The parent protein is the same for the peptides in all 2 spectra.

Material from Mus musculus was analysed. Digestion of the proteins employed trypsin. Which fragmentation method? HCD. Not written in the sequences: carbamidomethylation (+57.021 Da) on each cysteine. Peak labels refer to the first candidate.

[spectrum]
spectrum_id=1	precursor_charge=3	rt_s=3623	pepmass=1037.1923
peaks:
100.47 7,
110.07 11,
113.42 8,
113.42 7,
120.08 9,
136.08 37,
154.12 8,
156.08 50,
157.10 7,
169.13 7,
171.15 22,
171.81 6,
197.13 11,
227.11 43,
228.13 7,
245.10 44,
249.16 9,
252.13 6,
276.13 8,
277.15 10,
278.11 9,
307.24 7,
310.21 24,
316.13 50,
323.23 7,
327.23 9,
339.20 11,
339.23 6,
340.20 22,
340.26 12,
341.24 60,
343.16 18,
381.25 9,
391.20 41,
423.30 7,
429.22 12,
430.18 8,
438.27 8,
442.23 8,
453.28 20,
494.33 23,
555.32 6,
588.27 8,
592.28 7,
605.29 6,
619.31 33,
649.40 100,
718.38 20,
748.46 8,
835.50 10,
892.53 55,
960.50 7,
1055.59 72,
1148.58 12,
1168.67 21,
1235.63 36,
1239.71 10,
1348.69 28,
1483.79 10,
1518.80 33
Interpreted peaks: y1 +H 156.08; y2 +A 227.11; y3 +L 340.20; y4 +L 453.28; y6 +PV 649.40; y7 +V 748.46; y8 +S 835.50; y9 +G 892.53; y10 +Y 1055.59; y11 +L 1168.67; y12 +A 1239.71; y14 +PM[+15.9949] 1483.79; b2 +LY 277.15; b3 +N 391.20; b5 +LD 619.31; b6 +V 718.38; a2 249.16; internal VP-CO 169.13; internal VP 197.13; internal NL 228.13; internal PM[+15.9949] 245.10; internal FQ 276.13; internal YN 278.11; internal PVL 310.21; internal PM[+15.9949]A 316.13; internal NLD 343.16; internal PVLL 423.30; internal PM[+15.9949]AL 429.22; internal NPM[+15.9949]A 430.18; internal NLDV 442.23; internal PVLLA 494.33; internal PM[+15.9949]ALY 592.28; imm H 110.07; imm F 120.08; imm Y 136.08
ID: LYNLDVFQYELNNPM[+15.9949]ALYGSVPVLLAH, confident, 99%

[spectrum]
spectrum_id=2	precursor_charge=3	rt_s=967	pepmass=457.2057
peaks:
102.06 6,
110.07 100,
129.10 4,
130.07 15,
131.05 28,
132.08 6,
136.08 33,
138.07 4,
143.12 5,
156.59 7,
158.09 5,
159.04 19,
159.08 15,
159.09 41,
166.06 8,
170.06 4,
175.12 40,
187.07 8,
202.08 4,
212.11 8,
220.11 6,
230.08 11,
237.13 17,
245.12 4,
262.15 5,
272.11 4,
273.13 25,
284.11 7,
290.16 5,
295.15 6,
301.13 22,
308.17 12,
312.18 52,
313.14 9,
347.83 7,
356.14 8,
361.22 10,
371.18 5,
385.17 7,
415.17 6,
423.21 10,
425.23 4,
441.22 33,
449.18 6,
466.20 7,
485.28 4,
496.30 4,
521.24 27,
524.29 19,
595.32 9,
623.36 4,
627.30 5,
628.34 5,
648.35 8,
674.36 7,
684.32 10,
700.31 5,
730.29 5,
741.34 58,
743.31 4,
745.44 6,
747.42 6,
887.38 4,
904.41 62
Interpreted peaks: y1 +R 175.12; y2 +H 312.18; y2^2+ 156.59; y3 +E 441.22; y4 +W 627.30; y5 +G 684.32; y6 +G 741.34; y6^2+ 371.18; y7 +Y 904.41; y8^2+ +H 521.24; y8^3+ 347.83; b1 +[+43.0058]-D 159.04; b2 +A 230.08; b4 +VH 466.20; b7 +YGG 743.31; y1-NH3 158.09; y2-NH3 295.15; y3-H2O 423.21; y3-H2O^2+ 212.11; y7-NH3 887.38; a1 131.05; a2 202.08; internal VH 237.13; internal HY-CO 273.13; internal HY 301.13; internal AVH 308.17; internal HYGG 415.17; imm E 102.06; imm H 110.07; imm Y 136.08; imm W 159.09
ID: [+43.0058]-DAVHYGGWEHR, probable, 90%

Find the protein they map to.
Neutral alpha-glucosidase AB (Ganab, Q8BHN3).

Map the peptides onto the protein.
LYNLDVFQYELNNPMALYGSVPVLLAH (279-305), DAVHYGGWEHR (559-569).

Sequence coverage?
38 of 944 residues, which is 4%.